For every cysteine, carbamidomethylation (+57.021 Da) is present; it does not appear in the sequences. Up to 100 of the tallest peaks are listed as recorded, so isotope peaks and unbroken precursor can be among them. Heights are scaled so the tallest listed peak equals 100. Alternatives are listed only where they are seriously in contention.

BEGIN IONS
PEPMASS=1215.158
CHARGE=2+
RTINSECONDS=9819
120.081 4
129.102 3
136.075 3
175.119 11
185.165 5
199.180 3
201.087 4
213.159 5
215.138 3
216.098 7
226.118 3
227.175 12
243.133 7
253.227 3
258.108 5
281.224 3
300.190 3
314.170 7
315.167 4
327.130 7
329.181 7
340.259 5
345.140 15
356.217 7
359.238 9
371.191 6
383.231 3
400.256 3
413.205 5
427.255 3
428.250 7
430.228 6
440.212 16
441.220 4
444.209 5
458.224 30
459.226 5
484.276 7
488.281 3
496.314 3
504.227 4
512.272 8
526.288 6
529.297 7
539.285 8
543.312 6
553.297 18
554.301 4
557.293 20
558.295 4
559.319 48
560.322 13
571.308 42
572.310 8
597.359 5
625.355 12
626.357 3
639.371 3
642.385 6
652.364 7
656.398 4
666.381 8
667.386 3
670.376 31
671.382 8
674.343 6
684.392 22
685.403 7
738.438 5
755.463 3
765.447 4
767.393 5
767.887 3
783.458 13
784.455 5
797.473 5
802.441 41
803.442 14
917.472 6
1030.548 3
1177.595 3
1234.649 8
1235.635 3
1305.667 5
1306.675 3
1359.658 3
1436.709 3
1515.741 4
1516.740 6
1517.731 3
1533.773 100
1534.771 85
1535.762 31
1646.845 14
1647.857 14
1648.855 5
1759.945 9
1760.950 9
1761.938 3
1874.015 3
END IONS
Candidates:
- LVSGAELLIPMAGFIDKDAELAR, 0.99
Mods: none | Monoisotopic mass: 2428.3036 Da | Intensity explained: 70% | Bonds covered: 18 of 22 | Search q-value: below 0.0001 | Protein match: Valine--tRNA ligase (valS, B4F2M9) | Location: 880-902 | Species: Proteus mirabilis | Order taken from the database: L1-V2, G4-A5, G13-F14, L21-A22
Identified fragments: y1 (175.119) | y3 (359.238) | y4 (488.281) | y5 (559.319) | y6 (674.343) | y7 (802.441) | y8 (917.472) | y9 (1030.548) | y11 (1234.649) | y12 (1305.667) | y13 (1436.709) | y14 (1533.773) | y14^2+ (767.393) | y15 (1646.845) | y16 (1759.945) | b2 (213.159) | b3 (300.190) | b5 (428.250) | b6 (557.293) | b7 (670.376) | b8 (783.458) | y14-H2O (1515.741) | y14-NH3 (1516.740) | b6-H2O (539.285) | b7-H2O (652.364) | b8-H2O (765.447) | a2 (185.165) | a5 (400.256) | a6 (529.297) | a7 (642.385) | a8 (755.463) | int(LL-CO) (199.180) | int(AE) (201.087) | int(EL-CO) (215.138) | int(SGA) (216.098) | int(LL) (227.175) | int(EL) (243.133) | int(GAE) (258.108) | int(AEL) (314.170) | int(KDA) (315.167) | int(LLI) (340.259) | int(SGAE) (345.140) | int(ELL) (356.217) | int(GAEL) (371.191) | int(AELL) (427.255) | int(KDAE) (444.209) | int(PMAGF) (504.227) | imm. F (120.081) | b6 M+1 (558.295) | y5 M+1 (560.322) | b7 M+1 (671.382) | b8 M+1 (784.455) | y7 M+1 (803.442) | y12 M+1 (1306.675) | y14-NH3 M+1 (1517.731) | y14 M+1 (1534.771) | y14 M+2 (1535.762) | y15 M+1 (1647.857) | y15 M+2 (1648.855) | y16 M+1 (1760.950)

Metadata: Species in the dataset: Candida albicans and Proteus mirabilis HI4320. Enzymatic digestion was performed using trypsin. Data acquired on Q Exactive HF.